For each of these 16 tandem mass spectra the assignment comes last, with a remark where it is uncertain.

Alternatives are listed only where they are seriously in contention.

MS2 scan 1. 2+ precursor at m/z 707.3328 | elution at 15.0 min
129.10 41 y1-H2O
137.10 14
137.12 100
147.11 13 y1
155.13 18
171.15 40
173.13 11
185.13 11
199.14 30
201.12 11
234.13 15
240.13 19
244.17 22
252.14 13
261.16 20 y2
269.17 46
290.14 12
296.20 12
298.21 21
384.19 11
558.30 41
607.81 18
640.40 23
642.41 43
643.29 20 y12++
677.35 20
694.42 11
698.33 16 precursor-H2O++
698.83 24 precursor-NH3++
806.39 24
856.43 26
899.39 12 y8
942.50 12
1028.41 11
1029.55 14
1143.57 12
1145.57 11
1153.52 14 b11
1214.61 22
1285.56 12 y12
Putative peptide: KGTVEGFEPADNK and a sodium ion in place of a proton (+21.982 Da), position not fixed by the fragments [low]
Precursor neutral mass: 1412.651 Da

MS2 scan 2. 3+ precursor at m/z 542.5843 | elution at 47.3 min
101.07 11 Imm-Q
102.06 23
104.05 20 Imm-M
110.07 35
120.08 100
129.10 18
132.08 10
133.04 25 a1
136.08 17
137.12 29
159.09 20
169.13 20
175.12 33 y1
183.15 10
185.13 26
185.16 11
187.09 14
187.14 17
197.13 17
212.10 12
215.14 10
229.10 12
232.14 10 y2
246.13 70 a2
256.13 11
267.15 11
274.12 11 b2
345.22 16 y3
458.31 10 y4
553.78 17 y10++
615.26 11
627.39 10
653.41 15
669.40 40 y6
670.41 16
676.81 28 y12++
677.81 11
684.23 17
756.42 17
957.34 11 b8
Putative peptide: C[Carbamidomethyl]LMDQATDPNILGR with a sodium ion in place of a proton (+21.982 Da); the site is not settled [high]
Species: Homo sapiens
Precursor neutral mass: 1624.731 Da

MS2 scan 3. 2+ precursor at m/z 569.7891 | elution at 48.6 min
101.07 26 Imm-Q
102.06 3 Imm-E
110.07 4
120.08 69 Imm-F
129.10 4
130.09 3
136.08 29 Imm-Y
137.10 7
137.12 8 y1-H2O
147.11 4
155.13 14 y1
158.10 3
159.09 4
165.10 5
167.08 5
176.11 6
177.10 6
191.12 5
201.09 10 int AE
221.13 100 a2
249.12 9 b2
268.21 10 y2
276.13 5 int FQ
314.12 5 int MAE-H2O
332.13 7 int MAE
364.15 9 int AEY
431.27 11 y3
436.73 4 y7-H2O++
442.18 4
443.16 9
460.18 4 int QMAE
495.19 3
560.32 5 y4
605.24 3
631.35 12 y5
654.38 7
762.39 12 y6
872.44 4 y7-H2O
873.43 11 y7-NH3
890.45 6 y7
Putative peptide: TFQMAEYLK[Label:13C(6)15N(2)] [very high]
PTMs: a heavy SILAC label on K9
Intensity explained: 82%
Bonds covered: 7 of 8
Species: Homo sapiens
Precursor neutral mass: 1137.564 Da

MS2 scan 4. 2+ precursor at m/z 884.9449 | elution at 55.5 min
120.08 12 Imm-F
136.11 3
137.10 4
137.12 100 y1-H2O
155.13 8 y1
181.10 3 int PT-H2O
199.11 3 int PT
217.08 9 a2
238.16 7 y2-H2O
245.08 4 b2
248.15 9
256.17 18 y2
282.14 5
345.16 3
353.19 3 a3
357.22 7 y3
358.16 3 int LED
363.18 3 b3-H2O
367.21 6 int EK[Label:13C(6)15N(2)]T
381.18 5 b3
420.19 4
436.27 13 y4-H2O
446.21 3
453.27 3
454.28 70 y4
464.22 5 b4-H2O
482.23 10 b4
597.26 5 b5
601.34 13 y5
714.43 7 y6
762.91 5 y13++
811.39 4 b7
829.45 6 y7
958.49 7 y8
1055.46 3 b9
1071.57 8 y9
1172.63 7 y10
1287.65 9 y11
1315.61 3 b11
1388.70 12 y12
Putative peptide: DEK[Label:13C(6)15N(2)]TDTLEDLFPTTK[Label:13C(6)15N(2)] [very high]
PTMs: a heavy SILAC label on K3 and a heavy SILAC label on K15
Intensity explained: 92%
Bonds covered: 13 of 14
Species: Homo sapiens
Precursor neutral mass: 1767.875 Da

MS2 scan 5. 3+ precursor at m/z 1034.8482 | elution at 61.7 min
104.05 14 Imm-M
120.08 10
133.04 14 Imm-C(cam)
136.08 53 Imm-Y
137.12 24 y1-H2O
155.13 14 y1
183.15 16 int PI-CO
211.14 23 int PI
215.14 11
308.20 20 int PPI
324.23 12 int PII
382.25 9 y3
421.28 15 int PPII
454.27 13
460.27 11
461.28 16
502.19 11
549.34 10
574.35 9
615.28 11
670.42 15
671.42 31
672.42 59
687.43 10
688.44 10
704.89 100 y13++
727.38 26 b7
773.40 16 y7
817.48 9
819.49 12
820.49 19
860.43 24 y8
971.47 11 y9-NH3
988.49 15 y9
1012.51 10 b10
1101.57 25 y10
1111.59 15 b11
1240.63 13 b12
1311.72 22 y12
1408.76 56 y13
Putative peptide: K[Label:13C(6)15N(2)]YLAGADPSTVEMC[Carbamidomethyl]YPPIIQSGGNYNLK[Label:13C(6)15N(2)] [high]
PTMs: a heavy SILAC label on K1, carbamidomethylation on C14 and a heavy SILAC label on K28
Intensity explained: 67%
Bonds covered: 12 of 27
Species: Homo sapiens
Precursor neutral mass: 3101.523 Da

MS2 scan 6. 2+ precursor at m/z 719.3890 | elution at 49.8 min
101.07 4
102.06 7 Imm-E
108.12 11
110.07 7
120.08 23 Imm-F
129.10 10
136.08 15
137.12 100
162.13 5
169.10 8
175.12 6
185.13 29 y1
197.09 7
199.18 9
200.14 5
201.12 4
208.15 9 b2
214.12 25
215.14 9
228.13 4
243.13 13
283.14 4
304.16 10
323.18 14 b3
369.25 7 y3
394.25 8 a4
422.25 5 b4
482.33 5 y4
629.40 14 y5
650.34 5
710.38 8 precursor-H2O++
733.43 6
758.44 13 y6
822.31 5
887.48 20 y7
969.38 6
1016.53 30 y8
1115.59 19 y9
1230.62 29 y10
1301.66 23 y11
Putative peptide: K[Label:13C(6)15N(2)]ADVEEEFLALR[Label:13C(6)15N(4)] [very high]
PTMs: a heavy SILAC label on K1 and a heavy SILAC label on R12
Intensity explained: 48%
Bonds covered: 10 of 11
Species: Homo sapiens
Precursor neutral mass: 1436.763 Da

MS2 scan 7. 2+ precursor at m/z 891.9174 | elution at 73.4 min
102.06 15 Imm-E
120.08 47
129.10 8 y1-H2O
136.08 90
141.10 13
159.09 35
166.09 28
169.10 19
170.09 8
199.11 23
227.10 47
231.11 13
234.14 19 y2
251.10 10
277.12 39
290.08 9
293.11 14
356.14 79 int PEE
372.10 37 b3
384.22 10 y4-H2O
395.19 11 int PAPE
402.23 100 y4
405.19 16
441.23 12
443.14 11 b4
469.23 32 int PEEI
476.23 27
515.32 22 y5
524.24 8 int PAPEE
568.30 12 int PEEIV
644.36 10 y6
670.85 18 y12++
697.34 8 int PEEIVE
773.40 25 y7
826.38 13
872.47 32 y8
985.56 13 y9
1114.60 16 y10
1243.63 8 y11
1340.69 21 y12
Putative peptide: C[Pyro-carbamidomethyl]MPAPEEIVEELPASK [moderate]
Precursor neutral mass: 1781.820 Da

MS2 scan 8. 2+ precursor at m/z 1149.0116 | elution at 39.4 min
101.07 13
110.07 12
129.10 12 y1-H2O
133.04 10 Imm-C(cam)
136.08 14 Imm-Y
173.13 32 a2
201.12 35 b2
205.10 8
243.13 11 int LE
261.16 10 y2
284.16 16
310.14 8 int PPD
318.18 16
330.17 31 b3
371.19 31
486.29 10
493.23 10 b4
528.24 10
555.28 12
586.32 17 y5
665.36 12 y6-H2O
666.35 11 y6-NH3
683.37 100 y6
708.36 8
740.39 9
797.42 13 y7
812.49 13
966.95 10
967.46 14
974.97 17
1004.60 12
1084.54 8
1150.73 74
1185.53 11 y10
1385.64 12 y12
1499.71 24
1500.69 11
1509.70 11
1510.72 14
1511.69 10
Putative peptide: SLEYC[Carbamidomethyl]STASIDSE[Carbamidomethyl]NPPDLNK [very low]; or SLEYC[Carbamidomethyl]STASID[Carbamidomethyl]SENPPDLNK [very low]
Precursor neutral mass: 2296.009 Da

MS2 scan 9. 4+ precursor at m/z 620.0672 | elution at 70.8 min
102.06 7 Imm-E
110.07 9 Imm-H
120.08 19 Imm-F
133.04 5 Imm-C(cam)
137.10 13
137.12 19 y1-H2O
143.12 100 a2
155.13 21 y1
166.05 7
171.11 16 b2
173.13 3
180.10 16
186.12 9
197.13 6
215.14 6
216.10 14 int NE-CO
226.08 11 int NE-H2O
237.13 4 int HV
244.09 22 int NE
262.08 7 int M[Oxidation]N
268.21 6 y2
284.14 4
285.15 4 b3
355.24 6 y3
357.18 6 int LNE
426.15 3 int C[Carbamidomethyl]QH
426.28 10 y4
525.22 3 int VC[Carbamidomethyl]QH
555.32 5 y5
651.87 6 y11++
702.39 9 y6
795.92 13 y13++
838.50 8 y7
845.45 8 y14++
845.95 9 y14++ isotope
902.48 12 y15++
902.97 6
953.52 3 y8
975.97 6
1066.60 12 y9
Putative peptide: GLNELM[Oxidation]NVC[Carbamidomethyl]QHVLDK[Label:13C(6)15N(2)]FEASIK[Label:13C(6)15N(2)] [very high]
PTMs: oxidation on M6, carbamidomethylation on C9, a heavy SILAC label on K15 and a heavy SILAC label on K21
Intensity explained: 83%
Bonds covered: 15 of 20
Species: Homo sapiens
Precursor neutral mass: 2476.240 Da

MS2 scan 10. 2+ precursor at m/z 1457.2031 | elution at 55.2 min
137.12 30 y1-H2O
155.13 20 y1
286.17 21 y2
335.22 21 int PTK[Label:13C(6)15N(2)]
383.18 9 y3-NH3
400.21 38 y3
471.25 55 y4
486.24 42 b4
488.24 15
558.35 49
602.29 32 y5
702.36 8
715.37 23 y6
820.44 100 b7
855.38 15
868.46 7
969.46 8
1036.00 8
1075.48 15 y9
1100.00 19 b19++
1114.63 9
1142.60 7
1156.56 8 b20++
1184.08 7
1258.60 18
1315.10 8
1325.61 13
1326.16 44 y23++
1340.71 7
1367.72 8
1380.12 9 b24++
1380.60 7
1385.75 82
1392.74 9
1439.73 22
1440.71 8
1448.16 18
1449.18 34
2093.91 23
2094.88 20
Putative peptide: FDGR[Label:13C(6)15N(4)]PTK[Label:13C(6)15N(2)]PPPNSYSLYC[Carbamidomethyl]AELMANMK[Label:13C(6)15N(2)] [high]
PTMs: a heavy SILAC label on R4, a heavy SILAC label on K7, carbamidomethylation on C17 and a heavy SILAC label on K25
Intensity explained: 54%
Bonds covered: 10 of 24
Species: Homo sapiens
Precursor neutral mass: 2912.392 Da

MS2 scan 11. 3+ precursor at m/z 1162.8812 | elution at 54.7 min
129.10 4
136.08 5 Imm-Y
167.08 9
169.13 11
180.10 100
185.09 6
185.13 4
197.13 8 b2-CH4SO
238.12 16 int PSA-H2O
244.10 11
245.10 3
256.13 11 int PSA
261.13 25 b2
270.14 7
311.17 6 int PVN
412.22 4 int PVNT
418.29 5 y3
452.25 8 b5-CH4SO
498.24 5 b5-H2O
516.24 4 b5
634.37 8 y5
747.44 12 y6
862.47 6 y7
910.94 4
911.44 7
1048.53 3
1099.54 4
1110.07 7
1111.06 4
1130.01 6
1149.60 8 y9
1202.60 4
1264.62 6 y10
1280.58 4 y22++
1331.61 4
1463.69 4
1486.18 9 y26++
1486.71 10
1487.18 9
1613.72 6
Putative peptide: LM[Oxidation]PSAPVNTTTYVADTESEQADTWDLSER[Label:13C(6)15N(4)]PK[Label:13C(6)15N(2)] [high]
PTMs: oxidation on M2, a heavy SILAC label on R29 and a heavy SILAC label on K31
Intensity explained: 40%
Bonds covered: 9 of 30
Species: Homo sapiens
Precursor neutral mass: 3485.622 Da

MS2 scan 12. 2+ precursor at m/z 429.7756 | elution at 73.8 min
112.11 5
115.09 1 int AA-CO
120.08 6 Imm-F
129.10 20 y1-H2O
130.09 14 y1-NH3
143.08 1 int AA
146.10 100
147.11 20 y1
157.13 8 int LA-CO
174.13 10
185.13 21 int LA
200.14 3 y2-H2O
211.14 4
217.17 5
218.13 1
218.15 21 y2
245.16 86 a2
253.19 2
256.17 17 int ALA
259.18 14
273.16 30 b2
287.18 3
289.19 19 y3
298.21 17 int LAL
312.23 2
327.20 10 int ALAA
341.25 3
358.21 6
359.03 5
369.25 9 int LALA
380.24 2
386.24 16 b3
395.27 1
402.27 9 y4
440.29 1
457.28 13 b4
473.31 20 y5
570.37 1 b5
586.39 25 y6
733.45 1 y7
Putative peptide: [Delta:H(2)C(2)]-VFLALAAK [high]
PTMs: an acetaldehyde adduct on the N-terminus
Intensity explained: 70%
Bonds covered: 7 of 7
Species: Homo sapiens
Precursor neutral mass: 857.537 Da

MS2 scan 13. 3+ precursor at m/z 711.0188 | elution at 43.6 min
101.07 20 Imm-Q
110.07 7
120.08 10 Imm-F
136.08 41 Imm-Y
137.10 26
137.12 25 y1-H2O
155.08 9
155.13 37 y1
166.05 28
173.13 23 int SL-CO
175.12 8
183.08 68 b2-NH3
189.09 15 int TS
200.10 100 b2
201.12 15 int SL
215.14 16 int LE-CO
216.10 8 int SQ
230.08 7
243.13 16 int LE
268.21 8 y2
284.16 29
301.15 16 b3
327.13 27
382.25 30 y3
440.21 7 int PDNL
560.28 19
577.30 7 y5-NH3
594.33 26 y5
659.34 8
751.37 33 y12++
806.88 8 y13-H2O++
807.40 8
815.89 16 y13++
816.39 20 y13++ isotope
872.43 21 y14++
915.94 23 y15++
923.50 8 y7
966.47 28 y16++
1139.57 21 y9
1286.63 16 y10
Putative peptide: AQTSLESQFTDR[Label:13C(6)15N(4)]YPDNLK[Label:13C(6)15N(2)] [very high]
PTMs: a heavy SILAC label on R12 and a heavy SILAC label on K18
Intensity explained: 80%
Bonds covered: 12 of 17
Species: Homo sapiens
Precursor neutral mass: 2130.035 Da

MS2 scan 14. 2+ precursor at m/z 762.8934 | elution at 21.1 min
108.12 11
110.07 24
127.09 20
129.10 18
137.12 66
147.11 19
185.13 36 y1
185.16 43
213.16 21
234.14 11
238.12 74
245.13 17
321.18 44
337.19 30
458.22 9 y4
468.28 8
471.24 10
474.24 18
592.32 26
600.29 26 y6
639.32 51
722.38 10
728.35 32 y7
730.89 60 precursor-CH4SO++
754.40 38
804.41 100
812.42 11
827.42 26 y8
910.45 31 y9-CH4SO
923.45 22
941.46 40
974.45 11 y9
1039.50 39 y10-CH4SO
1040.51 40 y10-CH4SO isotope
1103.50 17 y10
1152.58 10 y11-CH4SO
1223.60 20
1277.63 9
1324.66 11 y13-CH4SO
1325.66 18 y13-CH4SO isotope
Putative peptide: K[Label:13C(6)15N(2)]TALEM[Oxidation]VQAAGTDR[Label:13C(6)15N(4)] [high]
PTMs: a heavy SILAC label on K1, oxidation on M6 and a heavy SILAC label on R14
Intensity explained: 33%
Bonds covered: 7 of 13
Species: Homo sapiens
Precursor neutral mass: 1523.772 Da

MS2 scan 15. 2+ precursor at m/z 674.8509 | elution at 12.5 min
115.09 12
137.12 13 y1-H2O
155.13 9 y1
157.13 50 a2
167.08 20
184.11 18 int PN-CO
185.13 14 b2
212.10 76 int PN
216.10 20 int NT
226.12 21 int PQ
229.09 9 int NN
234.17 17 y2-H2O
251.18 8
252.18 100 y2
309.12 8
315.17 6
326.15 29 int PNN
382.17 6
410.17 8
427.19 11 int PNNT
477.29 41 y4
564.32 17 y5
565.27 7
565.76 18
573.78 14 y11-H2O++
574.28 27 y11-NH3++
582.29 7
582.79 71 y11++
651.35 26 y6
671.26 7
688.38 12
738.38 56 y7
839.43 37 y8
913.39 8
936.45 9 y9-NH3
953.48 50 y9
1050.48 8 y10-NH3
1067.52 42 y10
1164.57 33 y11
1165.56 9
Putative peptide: ALPNNTSSSPQPK[Label:13C(6)15N(2)] [very high]
PTMs: a heavy SILAC label on K13
Intensity explained: 86%
Bonds covered: 10 of 12
Species: Homo sapiens
Precursor neutral mass: 1347.687 Da

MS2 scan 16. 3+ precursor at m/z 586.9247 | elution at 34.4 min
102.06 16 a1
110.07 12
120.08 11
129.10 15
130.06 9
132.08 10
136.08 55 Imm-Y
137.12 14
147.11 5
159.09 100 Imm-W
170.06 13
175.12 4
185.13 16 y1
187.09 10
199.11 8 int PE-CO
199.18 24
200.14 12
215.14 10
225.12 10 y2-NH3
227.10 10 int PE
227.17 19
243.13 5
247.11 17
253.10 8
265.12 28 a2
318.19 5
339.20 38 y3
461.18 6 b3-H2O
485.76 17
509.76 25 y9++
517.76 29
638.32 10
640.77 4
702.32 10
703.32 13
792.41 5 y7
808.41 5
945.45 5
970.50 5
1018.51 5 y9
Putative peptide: EYWM[Oxidation]DPEGEMK[Label:13C(6)15N(2)]PGR[Label:13C(6)15N(4)] [low]; or EYWMDPEGEM[Oxidation]K[Label:13C(6)15N(2)]PGR[Label:13C(6)15N(4)] [very low]
Precursor neutral mass: 1757.752 Da

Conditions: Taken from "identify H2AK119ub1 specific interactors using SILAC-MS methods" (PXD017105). Taxon: Homo sapiens. The study seeks nuclear proteins that bind specifically to nucleosomes carrying H2A lysine 119 monoubiquitination. Immobilised unmodified H2A or H2AK119ub1 mononucleosomes were incubated with SILAC light or heavy 293T nuclear extracts, and the pull-downs were combined and analysed in forward and label-swapped reverse experiments, each in duplicate. Sample conditions: strain: HEK293T; material: nuclear extract pull-down; extract: mononucleosome pull-down, in-gel digest; bait: H2AK119ub1 mononucleosome and unmodified H2A mononucleosome mixed. The digesting enzyme was trypsin. Tandem mass spectra were obtained on Q Exactive by means of HCD fragmentation.